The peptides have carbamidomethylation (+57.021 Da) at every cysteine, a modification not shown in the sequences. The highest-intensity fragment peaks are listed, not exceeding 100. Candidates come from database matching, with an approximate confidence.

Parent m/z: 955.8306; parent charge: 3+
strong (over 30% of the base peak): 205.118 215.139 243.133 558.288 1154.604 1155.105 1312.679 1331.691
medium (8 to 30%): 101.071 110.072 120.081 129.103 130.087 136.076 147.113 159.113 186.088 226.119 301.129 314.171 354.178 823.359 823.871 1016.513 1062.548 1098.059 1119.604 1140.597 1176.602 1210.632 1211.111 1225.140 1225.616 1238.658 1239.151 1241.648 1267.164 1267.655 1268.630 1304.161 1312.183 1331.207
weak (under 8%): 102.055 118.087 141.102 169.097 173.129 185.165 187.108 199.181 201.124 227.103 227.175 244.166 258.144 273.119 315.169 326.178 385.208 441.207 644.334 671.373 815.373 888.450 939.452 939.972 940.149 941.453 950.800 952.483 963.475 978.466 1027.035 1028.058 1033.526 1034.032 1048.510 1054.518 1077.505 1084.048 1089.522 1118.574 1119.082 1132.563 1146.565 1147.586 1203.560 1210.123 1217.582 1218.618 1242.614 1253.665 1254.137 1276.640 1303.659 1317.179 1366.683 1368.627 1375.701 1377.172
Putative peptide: LEAAEDIAYQLSRSRNITYLPAGQSV (confidence 0.99)
Modified residues: none
Elemental formula: C125H201N35O42
Theoretical neutral mass: 2864.4668 Da
Backbone bonds with an ion: 14 of 25
Protein's organism: Homo sapiens
Residues whose order the peaks leave open: L1-E2, D6-I7, Y9-L11, S12-T18, P21-A22
Annotation: y1 at 118.09 | y2 at 205.12 | y6 at 558.29 | y7 at 671.37 | y18++ at 1027.04 | y19++ at 1062.55 | y21++ at 1176.60 | y23++ at 1276.64 | y24++ at 1312.18 | b2 at 243.13 | b3 at 314.17 | b4 at 385.21 | b11 at 1217.58 | b18++ at 1016.51 | b19++ at 1098.06 | b20++ at 1154.60 | b22++ at 1238.66 | b23++ at 1267.16 | b24++ at 1331.21 | y2-H2O at 187.11 | y3-H2O at 315.17 | y23-H2O++ at 1267.66 | y24-NH3++ at 1303.66 | a2 at 215.14 | internal PAG at 226.12 | internal GQS at 273.12 | internal PAGQ at 354.18 | internal PAGQS at 441.21 | Imm-Q at 101.07 | Imm-E at 102.06 | Imm-Y at 136.08 | b20++ M+1 at 1155.11 | b22++ M+1 at 1239.15 | y24-NH3++ M+1 at 1304.16 | y24++ M+1 at 1312.68

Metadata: The sample was obtained from Homo sapiens. The sample: method: Q Exactive, LC-MS/MS. Fragmentation type: HCD.